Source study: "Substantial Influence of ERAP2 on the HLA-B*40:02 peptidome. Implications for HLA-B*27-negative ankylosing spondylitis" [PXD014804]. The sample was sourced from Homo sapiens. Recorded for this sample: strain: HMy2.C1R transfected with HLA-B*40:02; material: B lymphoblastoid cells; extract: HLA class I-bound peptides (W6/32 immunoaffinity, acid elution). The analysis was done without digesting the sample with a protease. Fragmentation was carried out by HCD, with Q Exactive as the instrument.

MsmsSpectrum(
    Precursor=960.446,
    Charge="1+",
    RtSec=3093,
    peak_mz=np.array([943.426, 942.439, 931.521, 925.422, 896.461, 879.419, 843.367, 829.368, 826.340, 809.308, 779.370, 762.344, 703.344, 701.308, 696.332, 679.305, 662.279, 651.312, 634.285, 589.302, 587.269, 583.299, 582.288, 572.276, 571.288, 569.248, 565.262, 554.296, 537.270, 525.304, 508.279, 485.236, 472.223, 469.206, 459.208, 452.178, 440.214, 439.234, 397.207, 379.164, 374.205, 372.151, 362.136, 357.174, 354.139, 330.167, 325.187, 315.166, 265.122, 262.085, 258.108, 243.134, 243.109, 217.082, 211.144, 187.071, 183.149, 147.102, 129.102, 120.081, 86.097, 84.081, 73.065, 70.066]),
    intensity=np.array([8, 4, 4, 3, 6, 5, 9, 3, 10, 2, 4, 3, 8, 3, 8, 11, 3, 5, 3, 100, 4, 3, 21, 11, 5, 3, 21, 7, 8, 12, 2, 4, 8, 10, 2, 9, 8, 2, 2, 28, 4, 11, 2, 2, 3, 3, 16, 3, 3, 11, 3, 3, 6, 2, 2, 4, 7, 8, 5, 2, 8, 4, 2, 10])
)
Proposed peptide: GEANPINM(ox)V
Confidence in the match: very strong, 99%
Alternative assignments: none
Modifications: oxidation on M8
Monoisotopic mass: 959.4382 Da
Intensity explained: 74%
Species: Homo sapiens
Neutral mass: 959.439 Da
Order not fixed by the main ion series: G1-E2
Labelled peaks:
ion	m/z
immonium P	70.066
immonium L/I	86.097
internal PI-CO	183.149
b2	187.071
internal PI	211.144
b3	258.108
internal NM(ox)	262.085
y2	265.122
y3-CH4SO	315.166
internal NPI	325.187
b4-H2O	354.139
b4	372.151
y3	379.164
b5-NH3	452.178
b5	469.206
internal PINM(ox)	472.223
y5-CH4SO	525.304
a6	554.296
b6-NH3	565.262
y5-NH3	572.276
b6	582.288
y5	589.302
b7-NH3	679.305
b7	696.332
y6	703.344
b8-CH4SO	779.370
b8-NH3	826.340
b8	843.367
p-H2O	942.439
p-NH3	943.426
Likely also present: SEIEGANQL (1+, m/z 960.47): b2 217.082, b3 330.167, y3 374.205, b4 459.208, b6 587.269, b7 701.308, b8 829.368